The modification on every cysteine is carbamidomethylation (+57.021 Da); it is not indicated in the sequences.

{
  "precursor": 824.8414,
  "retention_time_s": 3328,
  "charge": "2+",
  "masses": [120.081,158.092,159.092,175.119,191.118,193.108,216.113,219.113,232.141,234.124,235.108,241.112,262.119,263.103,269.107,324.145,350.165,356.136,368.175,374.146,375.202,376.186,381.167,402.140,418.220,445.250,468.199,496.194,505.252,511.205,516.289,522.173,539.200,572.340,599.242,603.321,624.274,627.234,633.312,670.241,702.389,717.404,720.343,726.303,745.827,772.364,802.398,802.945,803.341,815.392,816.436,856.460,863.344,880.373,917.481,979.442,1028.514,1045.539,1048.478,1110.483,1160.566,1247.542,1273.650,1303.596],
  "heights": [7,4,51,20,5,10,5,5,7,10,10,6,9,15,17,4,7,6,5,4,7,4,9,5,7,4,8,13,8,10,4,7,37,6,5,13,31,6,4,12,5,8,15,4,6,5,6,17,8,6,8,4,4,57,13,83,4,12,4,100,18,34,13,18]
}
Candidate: [+43.0058]-DGWHMVCSQSWGR
Chance of being right: 99%
Source protein: T-cell surface glycoprotein CD5 (CD5, P06127) | Residues: 54-66 | Species: Homo sapiens | Measured neutral mass: 1647.668 Da
Fragment matches:
- y9, 1110.48
- y8, 979.44
- y7, 880.37
- immonium W, 159.09
- b4, 539.20
- y10, 1247.54
- y10++, 624.27
- y1, 175.12
- internal HM, 269.11
- y6, 720.34
- b5, 670.24
- a4, 511.21
- internal GWH, 381.17
- y4, 505.25
- y3, 418.22
- y2, 232.14
- internal HM-CO, 241.11
- y12++, 745.83
- internal HMV, 368.18
- b3, 402.14
- y5, 633.31
- a3, 374.15
- y7-NH3, 863.34
- internal WH, 324.15
- y1-NH3, 158.09

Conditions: The sample was prepared from Homo sapiens. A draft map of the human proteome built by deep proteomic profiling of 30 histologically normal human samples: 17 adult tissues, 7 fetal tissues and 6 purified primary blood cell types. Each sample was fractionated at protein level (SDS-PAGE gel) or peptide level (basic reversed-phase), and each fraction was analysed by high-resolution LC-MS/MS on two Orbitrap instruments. Recorded for this sample: clinical group: histologically normal; time: adult; material: CD4+ T cells; extract: basic reversed-phase peptide fractionation; method: basic reversed-phase fractionation, LTQ Orbitrap Elite; fraction: 24. The proteins underwent trypsin digestion. Peptides were fragmented with HCD.